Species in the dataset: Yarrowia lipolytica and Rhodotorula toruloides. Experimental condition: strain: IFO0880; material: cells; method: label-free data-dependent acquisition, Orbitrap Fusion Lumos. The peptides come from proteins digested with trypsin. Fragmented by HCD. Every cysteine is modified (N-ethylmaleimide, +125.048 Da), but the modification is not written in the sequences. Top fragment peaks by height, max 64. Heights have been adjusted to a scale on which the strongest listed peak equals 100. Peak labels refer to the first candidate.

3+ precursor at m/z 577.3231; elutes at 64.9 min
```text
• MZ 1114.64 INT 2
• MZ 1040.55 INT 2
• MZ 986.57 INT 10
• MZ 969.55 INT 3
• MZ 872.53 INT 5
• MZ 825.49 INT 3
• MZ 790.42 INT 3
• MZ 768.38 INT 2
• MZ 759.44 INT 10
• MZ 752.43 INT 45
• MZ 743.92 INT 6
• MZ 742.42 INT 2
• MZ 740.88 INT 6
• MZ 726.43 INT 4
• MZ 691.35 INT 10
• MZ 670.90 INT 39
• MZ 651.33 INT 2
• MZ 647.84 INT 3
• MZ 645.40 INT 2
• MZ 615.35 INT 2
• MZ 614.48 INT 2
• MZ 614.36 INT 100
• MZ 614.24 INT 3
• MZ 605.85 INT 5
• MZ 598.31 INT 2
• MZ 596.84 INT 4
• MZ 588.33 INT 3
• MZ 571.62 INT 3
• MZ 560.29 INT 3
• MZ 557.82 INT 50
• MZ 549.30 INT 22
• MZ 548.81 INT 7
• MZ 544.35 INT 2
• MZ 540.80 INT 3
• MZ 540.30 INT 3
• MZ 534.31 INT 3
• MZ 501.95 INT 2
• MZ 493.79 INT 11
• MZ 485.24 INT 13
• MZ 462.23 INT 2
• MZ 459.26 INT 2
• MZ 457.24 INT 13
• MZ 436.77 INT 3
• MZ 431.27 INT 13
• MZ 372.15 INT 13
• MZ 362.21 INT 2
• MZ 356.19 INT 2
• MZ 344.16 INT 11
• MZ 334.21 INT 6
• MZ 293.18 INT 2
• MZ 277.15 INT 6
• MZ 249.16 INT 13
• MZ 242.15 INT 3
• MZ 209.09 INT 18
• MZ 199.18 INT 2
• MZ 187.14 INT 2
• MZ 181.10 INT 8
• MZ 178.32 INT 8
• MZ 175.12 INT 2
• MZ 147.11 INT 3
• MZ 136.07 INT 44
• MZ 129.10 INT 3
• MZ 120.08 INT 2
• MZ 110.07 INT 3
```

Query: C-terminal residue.
It is lysine (K).

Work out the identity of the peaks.
147.11 [y1 +K], 431.27 [y3 +RQ], 544.35 [y4 +L], 645.40 [y5 +T], 759.44 [y6 +N], 872.53 [y7 +L], 436.77 [y7²⁺], 986.57 [y8 +N], 493.79 [y8²⁺], 1114.64 [y9 +Q], 557.82 [y9²⁺], 614.36 [y10²⁺ +L], 670.90 [y11²⁺ +L], 752.43 [y12²⁺ +Y], 501.95 [y12³⁺], 534.31 [y13³⁺ +P], 129.10 [y1-H2O], 742.42 [y6-NH3], 969.55 [y8-NH3], 548.81 [y9-H2O²⁺], 549.30 [y9-NH3²⁺], 605.85 [y10-NH3²⁺], 743.92 [y12-NH3²⁺], 209.09 [b2-H2O], 372.15 [b3-H2O], 485.24 [b4-H2O], 242.15 [int(LQ)], 249.16 [int(YL-CO)], 277.15 [int(YL)], 356.19 [int(LQN)], 136.07 [immonium Y]

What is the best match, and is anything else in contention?
EPYLLQNLNTLRQK (near certain)